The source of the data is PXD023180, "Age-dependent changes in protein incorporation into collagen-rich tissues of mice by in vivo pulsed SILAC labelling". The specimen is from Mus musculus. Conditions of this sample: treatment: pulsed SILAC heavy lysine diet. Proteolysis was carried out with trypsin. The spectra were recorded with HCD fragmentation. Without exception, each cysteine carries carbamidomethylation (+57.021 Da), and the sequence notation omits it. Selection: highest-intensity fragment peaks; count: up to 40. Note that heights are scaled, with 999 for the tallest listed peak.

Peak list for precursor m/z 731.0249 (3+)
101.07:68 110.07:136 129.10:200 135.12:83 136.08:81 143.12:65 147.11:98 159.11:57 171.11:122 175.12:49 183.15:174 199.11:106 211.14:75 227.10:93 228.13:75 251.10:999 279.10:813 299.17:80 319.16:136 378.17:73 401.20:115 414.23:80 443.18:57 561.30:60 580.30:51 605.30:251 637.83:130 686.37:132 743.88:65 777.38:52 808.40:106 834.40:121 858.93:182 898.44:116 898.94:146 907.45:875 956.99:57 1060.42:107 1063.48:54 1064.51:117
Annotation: y1 +K at 147.11, y3 +GD at 319.16, y5 +NK at 561.30, y12^2+ at 686.37, y13^2+ +D at 743.88, y14^2+ +E at 808.40, y15^2+ +T at 858.93, y16^2+ +P at 907.45, y16^3+ at 605.30, y17^2+ +V at 956.99, b2 +DY at 279.10, b3 +V at 378.17, y1-18 at 129.10, y16-18^2+ at 898.44, y16-17^2+ at 898.94, a2 at 251.10, internal PT-28 at 171.11, internal PT at 199.11, internal PTED at 443.18, imm(Y) at 136.08
Call: DYVPTEDSPRLEVENKGDK, probability 99%
Mods: none | Chemical formula: C93H147N25O36 | Precursor mass error: +4.0 ppm | Explained intensity: 72% | Cleavages seen: 9 of 18 | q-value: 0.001 | Source protein: Myomesin-1 (Myom1, Q62234) | Taxon: Mus musculus